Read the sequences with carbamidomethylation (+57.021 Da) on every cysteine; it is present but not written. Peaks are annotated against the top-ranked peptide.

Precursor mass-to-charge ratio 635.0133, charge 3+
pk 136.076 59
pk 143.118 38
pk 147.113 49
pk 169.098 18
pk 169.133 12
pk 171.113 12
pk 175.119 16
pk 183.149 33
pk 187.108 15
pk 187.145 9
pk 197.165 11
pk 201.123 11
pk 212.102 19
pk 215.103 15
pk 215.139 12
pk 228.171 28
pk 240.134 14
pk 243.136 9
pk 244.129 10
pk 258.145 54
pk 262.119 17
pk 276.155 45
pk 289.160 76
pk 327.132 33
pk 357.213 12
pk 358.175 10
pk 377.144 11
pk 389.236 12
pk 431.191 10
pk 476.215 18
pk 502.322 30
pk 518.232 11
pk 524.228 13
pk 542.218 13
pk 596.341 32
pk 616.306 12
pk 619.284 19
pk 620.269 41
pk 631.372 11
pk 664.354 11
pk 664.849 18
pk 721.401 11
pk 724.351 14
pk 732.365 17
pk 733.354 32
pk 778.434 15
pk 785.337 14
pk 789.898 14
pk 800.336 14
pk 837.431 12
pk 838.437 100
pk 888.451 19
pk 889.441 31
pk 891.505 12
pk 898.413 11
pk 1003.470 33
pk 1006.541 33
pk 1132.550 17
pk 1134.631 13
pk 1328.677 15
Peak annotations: 147.113 y(1) +K; 276.155 y(2) +E; 389.236 y(3) +I; 502.322 y(4) +L; 631.372 y(5) +E; 778.434 y(6) +F; 891.505 y(7) +L; 1006.541 y(8) +D; 1134.631 y(9) +K; 789.898 y(13)++; 838.437 y(14)++ +P; 228.171 b(2) +KV; 258.145 y(2)-H2O; 327.132 internal-PND; 357.213 internal-KDL; 542.218 internal-PNDSQ
Potential peptides:
1) KVPNDSQKDLFELIEK 99%
Molecular formula: C85H139N21O28; Calculated monoisotopic mass: 1902.0098 Da; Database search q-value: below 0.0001; Order not fixed by the main ion series: K1-V2, N4-Q7

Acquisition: The sample was sourced from Streptococcus mutans serotype C. Conditions of this sample: material: cytoplasmic membrane; medium: Terleckyj defined medium; genotype: srtA deletion. Proteins were digested with trypsin. Mass spectrometer used: Q Exactive HF.